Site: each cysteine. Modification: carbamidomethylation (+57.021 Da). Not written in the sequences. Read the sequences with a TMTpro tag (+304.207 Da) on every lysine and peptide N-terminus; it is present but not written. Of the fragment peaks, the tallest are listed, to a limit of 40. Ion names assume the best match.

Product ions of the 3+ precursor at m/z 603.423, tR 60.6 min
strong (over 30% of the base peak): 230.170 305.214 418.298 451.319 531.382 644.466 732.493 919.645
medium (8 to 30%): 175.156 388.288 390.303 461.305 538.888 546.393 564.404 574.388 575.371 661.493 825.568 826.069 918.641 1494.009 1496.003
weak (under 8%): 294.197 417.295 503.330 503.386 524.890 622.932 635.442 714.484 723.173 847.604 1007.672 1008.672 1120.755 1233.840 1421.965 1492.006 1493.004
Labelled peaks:
305.214: intact tag
390.303: a1
418.298: b1
451.319: y1
503.386: a2
531.382: b2
538.888: b4++
546.393: y2-H2O
564.404: y2
574.388: y5-NH3++
622.932: b6++
635.442: y3
644.466: b3
714.484: y4-H2O
732.493: y4
Peptide call: LILKPAIK
Estimated probability: 0.99
Molecular formula: C68[13C]21H157N13[15N]6O18 | Matched intensity: 61% | Taxon: Rattus norvegicus | Observed mass: 1807.247 Da

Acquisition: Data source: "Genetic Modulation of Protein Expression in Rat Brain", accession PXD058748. Material from Rattus norvegicus was analysed. Sample details: material: whole brain. The peptides result from digestion with trypsin. Tandem mass spectra were obtained on Orbitrap Fusion by means of HCD fragmentation.